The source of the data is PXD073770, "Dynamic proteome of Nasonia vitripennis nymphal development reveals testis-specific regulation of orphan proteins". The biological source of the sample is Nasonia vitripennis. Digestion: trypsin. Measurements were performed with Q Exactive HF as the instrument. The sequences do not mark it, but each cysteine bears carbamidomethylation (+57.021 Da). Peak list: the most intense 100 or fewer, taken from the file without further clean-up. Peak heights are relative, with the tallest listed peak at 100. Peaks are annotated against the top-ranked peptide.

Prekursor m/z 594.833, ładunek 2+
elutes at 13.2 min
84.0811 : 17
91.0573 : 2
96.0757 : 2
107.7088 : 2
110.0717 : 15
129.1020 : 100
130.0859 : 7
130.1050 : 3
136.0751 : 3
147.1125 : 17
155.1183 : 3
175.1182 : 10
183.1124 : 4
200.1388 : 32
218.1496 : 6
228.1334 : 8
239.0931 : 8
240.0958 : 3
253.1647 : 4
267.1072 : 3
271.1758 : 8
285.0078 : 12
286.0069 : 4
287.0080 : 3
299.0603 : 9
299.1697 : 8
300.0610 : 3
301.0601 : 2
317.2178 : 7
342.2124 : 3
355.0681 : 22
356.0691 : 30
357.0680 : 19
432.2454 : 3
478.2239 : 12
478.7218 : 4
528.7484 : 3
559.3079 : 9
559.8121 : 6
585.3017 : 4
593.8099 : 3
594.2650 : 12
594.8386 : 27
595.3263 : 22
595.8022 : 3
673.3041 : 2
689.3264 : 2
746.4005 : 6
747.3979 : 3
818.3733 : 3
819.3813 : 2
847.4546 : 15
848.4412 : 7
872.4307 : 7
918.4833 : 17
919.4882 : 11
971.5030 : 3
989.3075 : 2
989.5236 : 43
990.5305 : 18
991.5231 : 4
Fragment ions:
y(1) 147.1125
y(2) 218.1496
y(3) 317.2178
y(4) 432.2454
y(7) 746.4005
y(8) 847.4546
y(9) 918.4833
y(10) 989.5236
y(11)++ 559.3079
b(2) 200.1388
b(3) 271.1758
b(4) 342.2124
b(10) 971.5030
y(1)-H2O 129.1020
y(1)-NH3 130.0859
b(2)-NH3 183.1124
b(3)-H2O 253.1647
imm. K-NH3 84.0811
y(1)-H2O iso1 130.1050
y(11)++ iso1 559.8121
y(7) iso1 747.3979
y(9) iso1 919.4882
y(10) iso1 990.5305
Proposed peptide: AKAATTNVDVAK
Posterior probability: 0.99
Chemical formula: C50H89N15O18 | Share of listed intensity explained: 54% | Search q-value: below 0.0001 | From protein: Putative odorant binding protein 26 (OBP26, G8B1N1) | Position in protein: 88-99 | Taxon: Nasonia vitripennis | Measured neutral mass: 1187.651 Da | Order taken from the database: T6-V8